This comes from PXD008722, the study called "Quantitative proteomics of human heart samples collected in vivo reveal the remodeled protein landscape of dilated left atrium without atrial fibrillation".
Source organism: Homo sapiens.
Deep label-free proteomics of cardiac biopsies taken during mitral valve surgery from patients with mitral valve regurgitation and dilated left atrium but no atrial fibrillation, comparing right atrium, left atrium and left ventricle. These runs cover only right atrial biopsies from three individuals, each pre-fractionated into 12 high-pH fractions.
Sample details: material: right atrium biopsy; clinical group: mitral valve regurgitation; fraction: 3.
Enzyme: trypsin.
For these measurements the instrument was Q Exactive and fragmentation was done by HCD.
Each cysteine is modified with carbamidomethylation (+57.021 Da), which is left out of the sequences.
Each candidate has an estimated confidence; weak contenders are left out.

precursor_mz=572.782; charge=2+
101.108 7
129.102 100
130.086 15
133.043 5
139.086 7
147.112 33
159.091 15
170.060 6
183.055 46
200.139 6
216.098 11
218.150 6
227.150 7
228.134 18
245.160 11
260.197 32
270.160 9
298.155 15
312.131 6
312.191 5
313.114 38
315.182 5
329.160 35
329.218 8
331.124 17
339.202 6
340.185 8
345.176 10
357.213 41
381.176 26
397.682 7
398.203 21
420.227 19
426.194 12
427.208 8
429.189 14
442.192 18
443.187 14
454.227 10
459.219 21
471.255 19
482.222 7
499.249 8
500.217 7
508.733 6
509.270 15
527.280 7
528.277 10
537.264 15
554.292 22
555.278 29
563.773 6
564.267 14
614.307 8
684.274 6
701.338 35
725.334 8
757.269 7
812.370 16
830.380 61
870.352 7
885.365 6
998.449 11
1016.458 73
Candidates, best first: {"KWESGHCLK": "near certain"}
Modifications: only the fixed ones
Molecular formula: C50H77N15O14S
Intensity explained: 46%
Backbone bonds with an ion: 7 of 8
Neutral mass: 1143.549 Da
Peak labels:
* 101.108 = a1
* 129.102 = y1-H2O
* 130.086 = y1-NH3
* 133.043 = imm. C(cam)
* 147.112 = y1
* 159.091 = imm. W
* 260.197 = y2
* 298.155 = b2-NH3
* 315.182 = b2
* 420.227 = y3
* 443.187 = b7²⁺
* 500.217 = y8-NH3²⁺
* 508.733 = y8²⁺
* 563.773 = precursor-H2O²⁺
* 564.267 = precursor-NH3²⁺
* 614.307 = y5
* 701.338 = y6
* 725.334 = b6
* 812.370 = y7-H2O
* 830.380 = y7
* 885.365 = b7
* 998.449 = b8
* 1016.458 = y8